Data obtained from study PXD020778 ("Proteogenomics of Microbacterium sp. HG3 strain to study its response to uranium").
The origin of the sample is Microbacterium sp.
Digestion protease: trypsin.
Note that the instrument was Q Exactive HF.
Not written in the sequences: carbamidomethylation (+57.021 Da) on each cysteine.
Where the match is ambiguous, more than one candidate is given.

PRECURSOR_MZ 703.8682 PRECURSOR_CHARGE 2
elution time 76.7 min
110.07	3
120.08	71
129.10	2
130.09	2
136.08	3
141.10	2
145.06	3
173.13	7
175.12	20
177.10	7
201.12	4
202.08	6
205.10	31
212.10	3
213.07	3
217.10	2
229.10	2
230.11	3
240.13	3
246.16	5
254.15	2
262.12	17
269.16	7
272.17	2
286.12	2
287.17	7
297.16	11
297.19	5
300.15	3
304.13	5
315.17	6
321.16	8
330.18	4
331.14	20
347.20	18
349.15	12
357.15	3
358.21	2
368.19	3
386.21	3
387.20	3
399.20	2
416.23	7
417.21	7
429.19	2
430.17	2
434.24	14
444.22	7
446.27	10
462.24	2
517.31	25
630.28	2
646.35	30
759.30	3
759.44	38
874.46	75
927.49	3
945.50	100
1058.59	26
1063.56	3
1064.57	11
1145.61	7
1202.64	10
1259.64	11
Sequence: FGGSLADLEAVTAR (0.99)
Mods: none; Elemental formula: C61H99N17O21; Monoisotopic mass: 1405.7201 Da; Intensity explained: 81%; Bond coverage: 12 of 13; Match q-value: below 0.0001
Peak identities:
110.07	3 [unassigned]
120.08	71 [imm. F]
129.10	2 [unassigned]
130.09	2 [unassigned]
136.08	3 [unassigned]
141.10	2 [unassigned]
145.06	3 [int GS]
173.13	7 [int SL-CO]
175.12	20 [y1]
177.10	7 [a2]
201.12	4 [int SL]
202.08	6 [int GGS]
205.10	31 [b2]
212.10	3 [unassigned]
213.07	3 [unassigned]
217.10	2 [unassigned]
229.10	2 [unassigned]
230.11	3 [unassigned]
240.13	3 [unassigned]
246.16	5 [y2]
254.15	2 [unassigned]
262.12	17 [b3]
269.16	7 [unassigned]
272.17	2 [unassigned]
286.12	2 [unassigned]
287.17	7 [unassigned]
297.16	11 [unassigned]
297.19	5 [unassigned]
300.15	3 [int LAD]
304.13	5 [unassigned]
315.17	6 [int GGSL]
321.16	8 [a4]
330.18	4 [y3-NH3]
331.14	20 [b4-H2O]
347.20	18 [y3]
349.15	12 [b4]
357.15	3 [unassigned]
358.21	2 [unassigned]
368.19	3 [unassigned]
386.21	3 [unassigned]
387.20	3 [unassigned]
399.20	2 [unassigned]
416.23	7 [unassigned]
417.21	7 [unassigned]
429.19	2 [unassigned]
430.17	2 [unassigned]
434.24	14 [a5]
444.22	7 [b5-H2O]
446.27	10 [y4]
462.24	2 [b5]
517.31	25 [y5]
630.28	2 [unassigned]
646.35	30 [y6]
759.30	3 [unassigned]
759.44	38 [y7]
874.46	75 [y8]
927.49	3 [y9-H2O]
945.50	100 [y9]
1058.59	26 [y10]
1063.56	3 [unassigned]
1064.57	11 [unassigned]
1145.61	7 [y11]
1202.64	10 [y12]
1259.64	11 [unassigned]